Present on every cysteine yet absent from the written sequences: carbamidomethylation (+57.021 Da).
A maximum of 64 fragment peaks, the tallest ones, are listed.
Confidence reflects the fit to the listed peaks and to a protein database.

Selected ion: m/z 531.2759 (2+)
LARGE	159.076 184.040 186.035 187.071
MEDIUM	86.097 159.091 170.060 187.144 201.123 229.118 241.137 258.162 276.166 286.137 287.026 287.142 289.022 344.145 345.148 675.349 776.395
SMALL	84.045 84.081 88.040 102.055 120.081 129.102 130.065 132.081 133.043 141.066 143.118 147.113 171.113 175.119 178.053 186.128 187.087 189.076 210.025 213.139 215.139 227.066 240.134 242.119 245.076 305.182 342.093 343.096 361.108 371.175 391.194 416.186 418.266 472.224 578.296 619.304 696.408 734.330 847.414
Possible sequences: {"WVTPCISAK": "very likely, 90%"}
Molecular formula: C48H76N12O13S | Calculated mass: 1060.5376 Da | Precursor error: -0.3 ppm | Matched intensity: 16% | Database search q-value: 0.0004 | Protein: Arginase-1 (ARG1, P05089) | Position in protein: 164-172 | Organism: Homo sapiens | Neutral mass: 1060.537 Da | Specificity: one end was not made by the enzyme
Peaks accounted for: imm. K-17 = 84.081; imm. L/I = 86.097; y1-18 = 129.102; imm. C(cam) = 133.043; y1 = 147.113; imm. W = 159.091; y2-17 = 201.123; a2 = 258.162; y3 = 305.182; y4 = 418.266; y5 = 578.296; y6 = 675.349; y7 = 776.395

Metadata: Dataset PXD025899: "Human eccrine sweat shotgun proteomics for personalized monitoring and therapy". Sample origin: Homo sapiens. Conditions of this sample: material: eccrine sweat; clinical group: healthy. Enzyme: trypsin. The instrument used was Q Exactive Plus. Charge deconvolution was applied to those fragments whose charge was readable.